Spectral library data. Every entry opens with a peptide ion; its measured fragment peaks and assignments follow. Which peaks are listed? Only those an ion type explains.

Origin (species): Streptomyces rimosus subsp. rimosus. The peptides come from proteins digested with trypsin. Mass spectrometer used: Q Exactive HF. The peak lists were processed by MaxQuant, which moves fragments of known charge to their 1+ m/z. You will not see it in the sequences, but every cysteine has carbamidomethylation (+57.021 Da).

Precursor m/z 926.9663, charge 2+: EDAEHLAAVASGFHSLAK
418.266	16	y4
554.219	23	a5
555.329	15	y5
564.205	24	b5-H2O
582.216	60	b5
667.304	24	a6
677.289	13	b6-H2O
695.301	57	b6
766.336	33	b7
837.378	28	b8
846.448	26	y8
853.914	11	b17 2+
917.484	45	y9
936.441	19	b9
1016.558	34	y10
1087.593	50	y11
1158.629	100	y12
1271.717	31	y13
1408.772	30	y14
1504.683	29	b15-H2O
1522.696	19	b15
1608.842	12	y16
1617.765	24	b16-H2O
Reliability: firm, 99%